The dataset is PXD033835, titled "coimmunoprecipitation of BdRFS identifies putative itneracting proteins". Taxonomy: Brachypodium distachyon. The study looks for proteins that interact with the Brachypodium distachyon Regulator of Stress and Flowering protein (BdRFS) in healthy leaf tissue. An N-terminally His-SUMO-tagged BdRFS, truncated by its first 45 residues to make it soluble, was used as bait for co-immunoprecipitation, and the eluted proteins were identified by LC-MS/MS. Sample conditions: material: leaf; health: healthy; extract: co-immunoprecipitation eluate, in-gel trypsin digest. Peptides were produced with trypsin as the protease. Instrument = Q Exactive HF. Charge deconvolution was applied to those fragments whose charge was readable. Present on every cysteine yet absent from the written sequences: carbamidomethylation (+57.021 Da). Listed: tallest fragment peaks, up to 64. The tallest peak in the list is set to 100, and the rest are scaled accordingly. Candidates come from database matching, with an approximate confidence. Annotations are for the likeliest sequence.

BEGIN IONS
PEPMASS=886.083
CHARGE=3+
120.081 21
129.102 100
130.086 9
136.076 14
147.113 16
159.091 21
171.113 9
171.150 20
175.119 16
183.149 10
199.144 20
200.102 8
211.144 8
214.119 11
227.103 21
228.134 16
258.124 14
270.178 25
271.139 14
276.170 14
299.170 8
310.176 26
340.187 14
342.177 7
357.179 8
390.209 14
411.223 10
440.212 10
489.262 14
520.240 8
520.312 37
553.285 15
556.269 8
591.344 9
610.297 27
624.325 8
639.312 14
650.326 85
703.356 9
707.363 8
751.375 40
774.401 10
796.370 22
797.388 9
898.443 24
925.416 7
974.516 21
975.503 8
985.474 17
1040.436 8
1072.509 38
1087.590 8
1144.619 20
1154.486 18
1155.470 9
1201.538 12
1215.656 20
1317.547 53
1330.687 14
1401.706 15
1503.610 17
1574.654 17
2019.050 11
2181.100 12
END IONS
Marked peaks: imm(F) 120.081 | y1+ 175.119 | b2+ 214.119 | int PEI 340.187 | int PEIA 411.223 | b4+ 440.212 | y6+ 650.326 | y7+ 751.375 | y8+ 898.443 | y9+ 985.474 | y10+ 1072.509 | y11+ 1201.538
Peptide call: VNPEIATTQSEGDLESSFTPGSSFR - 0.90
Modified residues: none | Formula: C113H174N30O44 | Protein: peptidylprolyl isomerase (LOC100837766, A0A0Q3GIQ1) | Organism: Brachypodium distachyon | Measured neutral mass: 2655.227 Da | Order not shown by the fragments: V1-N2, P3-E4, I5-L14, P20-F24